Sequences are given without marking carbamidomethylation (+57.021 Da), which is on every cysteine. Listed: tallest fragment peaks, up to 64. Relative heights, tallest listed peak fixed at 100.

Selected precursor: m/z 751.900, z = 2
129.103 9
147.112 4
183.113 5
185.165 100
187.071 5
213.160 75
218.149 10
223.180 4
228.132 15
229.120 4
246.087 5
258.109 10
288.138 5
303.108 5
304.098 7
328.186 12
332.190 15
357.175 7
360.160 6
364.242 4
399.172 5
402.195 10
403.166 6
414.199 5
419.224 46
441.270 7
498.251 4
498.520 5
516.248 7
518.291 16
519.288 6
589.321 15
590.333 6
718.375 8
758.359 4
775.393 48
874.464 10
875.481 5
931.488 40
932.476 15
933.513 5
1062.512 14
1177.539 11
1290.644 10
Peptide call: IVLN[Deamidated]MGVGEAVSNAK (prob. 99%)
Modified residues: deamidation on N4 | Chemical formula: C64H111N17O22S | Calculated monoisotopic mass: 1501.7810 Da | Share of listed intensity explained: 83% | Cleavages seen: 13 of 14 | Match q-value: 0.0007 | Taxon: Streptococcus pneumoniae | Precursor neutral mass: 1501.785 Da
Explained peaks: 147.112 y1, 218.149 y2, 332.190 y3, 419.224 y4, 518.291 y5, 589.321 y6, 718.375 y7, 775.393 y8, 874.464 y9, 931.488 y10, 1062.512 y11, 1177.539 y12, 1290.644 y13, 213.160 b2, 441.270 b4, 129.103 y1-H2O, 402.195 y4-NH3, 758.359 y8-NH3, 185.165 a2, 187.071 int. GE, 258.109 int. GEA, 288.138 int. MGV, 304.098 int. N[Deamidated]MG, 328.186 int. VLN[Deamidated], 357.175 int. VGEA, 360.160 int. LN[Deamidated]M, 403.166 int. N[Deamidated]MGV

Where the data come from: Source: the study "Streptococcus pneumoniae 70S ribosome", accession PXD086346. Sample source (organism): Streptococcus pneumoniae TIGR4. Recorded for this sample: strain: TIGR4; material: purified 70S ribosome; genotype: wild type; extract: in-gel trypsin digest, three gel slices. enzyme=trypsin. Data acquired on Q Exactive HF.